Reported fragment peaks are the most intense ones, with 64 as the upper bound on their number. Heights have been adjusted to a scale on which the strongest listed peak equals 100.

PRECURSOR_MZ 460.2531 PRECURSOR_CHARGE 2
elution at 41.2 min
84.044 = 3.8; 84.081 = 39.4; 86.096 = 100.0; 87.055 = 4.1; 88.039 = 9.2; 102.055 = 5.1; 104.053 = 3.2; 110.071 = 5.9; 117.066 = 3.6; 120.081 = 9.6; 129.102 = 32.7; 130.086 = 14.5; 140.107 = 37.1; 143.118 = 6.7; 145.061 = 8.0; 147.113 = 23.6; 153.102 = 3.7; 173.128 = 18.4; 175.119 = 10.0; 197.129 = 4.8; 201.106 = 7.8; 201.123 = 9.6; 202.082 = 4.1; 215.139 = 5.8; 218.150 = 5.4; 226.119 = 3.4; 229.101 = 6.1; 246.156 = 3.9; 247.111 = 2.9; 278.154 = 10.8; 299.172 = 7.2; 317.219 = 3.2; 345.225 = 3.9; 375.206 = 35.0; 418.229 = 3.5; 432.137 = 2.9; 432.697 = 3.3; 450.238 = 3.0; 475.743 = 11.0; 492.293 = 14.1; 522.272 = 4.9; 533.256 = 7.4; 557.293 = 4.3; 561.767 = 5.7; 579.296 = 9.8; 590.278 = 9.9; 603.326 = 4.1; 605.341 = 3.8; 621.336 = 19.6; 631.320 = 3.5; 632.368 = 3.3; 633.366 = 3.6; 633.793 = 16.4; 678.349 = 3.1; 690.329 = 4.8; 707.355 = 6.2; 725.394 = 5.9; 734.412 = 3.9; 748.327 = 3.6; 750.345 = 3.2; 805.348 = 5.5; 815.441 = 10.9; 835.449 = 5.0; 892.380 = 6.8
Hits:
1. NK[Propionyl]EFVAR | weak
Precursor neutral mass: 918.492 Da
Assignments: [(84.044, "immonium E-H2O"), (87.055, "a(1)"), (102.055, "immonium E"), (120.081, "immonium F"), (175.119, "y(1)"), (246.156, "y(2)"), (299.172, "b(2)"), (345.225, "y(3)"), (492.293, "y(4)"), (603.326, "y(5)-H2O"), (621.336, "y(5)")]

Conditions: The study's record names Escherichia coli and Homo sapiens. Proteolysis was carried out with trypsin. Acquired on Orbitrap Eclipse with HCD.